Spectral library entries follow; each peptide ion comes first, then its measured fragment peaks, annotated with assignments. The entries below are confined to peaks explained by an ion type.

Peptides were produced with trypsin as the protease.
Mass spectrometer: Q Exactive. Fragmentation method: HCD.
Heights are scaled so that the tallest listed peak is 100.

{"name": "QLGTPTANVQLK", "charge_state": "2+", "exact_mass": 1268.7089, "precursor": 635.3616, "peaks": [[101.07,44,"a(1)"],[129.10,100,"y(1)-H2O"],[130.09,22,"y(1)-NH3"],[147.11,31,"y(1)"],[214.16,61,"a(2)"],[224.14,22,"b(2)-H2O"],[225.12,19,"b(2)-NH3"],[242.15,15,"b(2)"],[281.16,9,"b(3)-H2O"],[370.25,15,"y(3)-H2O"],[371.23,13,"y(3)-NH3"],[384.19,17,"PTAN internal"],[388.25,12,"y(3)"],[672.40,18,"y(6)"],[773.45,13,"y(7)"],[870.51,57,"y(8)"],[1028.56,22,"y(10)"]]}
Estimated confidence: near certain, 99%

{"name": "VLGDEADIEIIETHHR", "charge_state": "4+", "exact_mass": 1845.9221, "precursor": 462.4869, "peaks": [[145.06,10,"GD-CO internal"],[158.09,11,"y(1)-NH3"],[173.06,19,"GD internal"],[175.12,100,"y(1)"],[185.16,38,"a(2)"],[201.09,9,"EA internal"],[201.12,47,"DI-CO internal"],[213.16,17,"b(2)"],[215.14,70,"IE-CO internal"],[225.12,8,"y(3)++"],[229.12,15,"DI internal"],[243.13,35,"IE internal"],[245.08,10,"DE internal"],[275.65,18,"y(4)++"],[286.14,10,"LGD internal"],[295.15,7,"y(2)-NH3"],[302.10,7,"GDE internal"],[312.18,30,"y(2)"],[316.11,10,"DEA internal"],[331.16,14,"y(5)-H2O++"],[340.16,7,"y(5)++"],[358.16,8,"DIE internal"],[385.21,10,"b(4)"],[396.71,41,"y(6)++"],[415.18,7,"LGDE internal"],[449.24,26,"y(3)"],[453.25,24,"y(7)++"],[508.77,17,"y(8)-H2O++"],[514.25,9,"b(5)"],[517.77,7,"y(8)++"],[550.29,53,"y(4)"],[661.31,10,"y(5)-H2O"],[679.33,85,"y(5)"],[700.32,10,"b(7)"],[792.41,65,"y(6)"],[905.49,18,"y(7)"]]}
Estimated confidence: near certain, 99%

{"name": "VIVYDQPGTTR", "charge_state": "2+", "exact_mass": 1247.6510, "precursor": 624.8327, "peaks": [[101.07,10,"imm(Q)"],[112.09,5,"imm(R-NH3)"],[136.08,43,"imm(Y)"],[175.12,23,"y(1)"],[185.17,100,"a(2)"],[213.16,85,"b(2)"],[226.12,4,"QP internal"],[235.14,16,"VY-CO internal"],[263.14,8,"VY internal"],[312.23,9,"b(3)"],[378.17,5,"VYD internal"],[407.15,4,"YDQ internal"],[434.24,3,"y(4)"],[514.26,15,"y(5)-NH3"],[531.29,43,"y(5)"],[641.33,9,"y(6)-H2O"],[642.32,14,"y(6)-NH3"],[659.35,57,"y(6)"],[757.35,3,"y(7)-NH3"],[774.37,26,"y(7)"],[937.44,46,"y(8)"],[1036.51,50,"y(9)"]]}
Estimated confidence: near certain, 99%